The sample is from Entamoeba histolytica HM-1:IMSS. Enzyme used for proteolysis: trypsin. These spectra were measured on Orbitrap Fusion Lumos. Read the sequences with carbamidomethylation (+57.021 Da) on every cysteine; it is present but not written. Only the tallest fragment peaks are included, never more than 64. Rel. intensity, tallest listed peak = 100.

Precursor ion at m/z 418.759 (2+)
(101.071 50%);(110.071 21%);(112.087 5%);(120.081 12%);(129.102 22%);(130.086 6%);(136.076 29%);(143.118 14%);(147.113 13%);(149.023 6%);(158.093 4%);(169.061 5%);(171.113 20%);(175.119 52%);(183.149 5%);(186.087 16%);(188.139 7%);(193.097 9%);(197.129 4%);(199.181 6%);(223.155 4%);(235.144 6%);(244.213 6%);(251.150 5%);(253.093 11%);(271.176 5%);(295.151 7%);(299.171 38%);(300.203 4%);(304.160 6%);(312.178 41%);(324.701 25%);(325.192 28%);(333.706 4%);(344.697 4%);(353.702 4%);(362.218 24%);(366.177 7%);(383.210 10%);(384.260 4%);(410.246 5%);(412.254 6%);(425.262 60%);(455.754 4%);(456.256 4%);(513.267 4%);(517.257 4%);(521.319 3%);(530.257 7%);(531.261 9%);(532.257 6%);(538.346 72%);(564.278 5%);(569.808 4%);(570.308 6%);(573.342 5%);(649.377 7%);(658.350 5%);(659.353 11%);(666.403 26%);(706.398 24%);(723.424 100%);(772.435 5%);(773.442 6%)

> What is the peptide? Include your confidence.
{"LGQLIHR": 0.99}

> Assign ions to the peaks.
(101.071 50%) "imm. Q";(110.071 21%) "imm. H";(112.087 5%) "imm. R-NH3";(120.081 12%) "unknown";(129.102 22%) "unknown";(130.086 6%) "unknown";(136.076 29%) "unknown";(143.118 14%) "a2";(147.113 13%) "unknown";(149.023 6%) "unknown";(158.093 4%) "y1-NH3";(169.061 5%) "unknown";(171.113 20%) "b2";(175.119 52%) "y1";(183.149 5%) "unknown";(186.087 16%) "int. GQ";(188.139 7%) "unknown";(193.097 9%) "unknown";(197.129 4%) "unknown";(199.181 6%) "unknown";(223.155 4%) "int. IH-CO";(235.144 6%) "unknown";(244.213 6%) "unknown";(251.150 5%) "int. IH";(253.093 11%) "unknown";(271.176 5%) "a3";(295.151 7%) "y2-NH3";(299.171 38%) "b3";(300.203 4%) "unknown";(304.160 6%) "unknown";(312.178 41%) "y2";(324.701 25%) "unknown";(325.192 28%) "y5-NH3²⁺";(333.706 4%) "y5²⁺";(344.697 4%) "unknown";(353.702 4%) "y6-NH3²⁺";(362.218 24%) "y6²⁺";(366.177 7%) "unknown";(383.210 10%) "unknown";(384.260 4%) "a4";(410.246 5%) "parent-NH3²⁺";(412.254 6%) "b4";(425.262 60%) "y3";(455.754 4%) "unknown";(456.256 4%) "unknown";(513.267 4%) "unknown";(517.257 4%) "unknown";(521.319 3%) "y4-NH3";(530.257 7%) "unknown";(531.261 9%) "unknown";(532.257 6%) "unknown";(538.346 72%) "y4";(564.278 5%) "unknown";(569.808 4%) "unknown";(570.308 6%) "unknown";(573.342 5%) "unknown";(649.377 7%) "y5-NH3";(658.350 5%) "unknown";(659.353 11%) "unknown";(666.403 26%) "y5";(706.398 24%) "y6-NH3";(723.424 100%) "y6";(772.435 5%) "unknown";(773.442 6%) "unknown"

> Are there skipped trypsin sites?
There are none.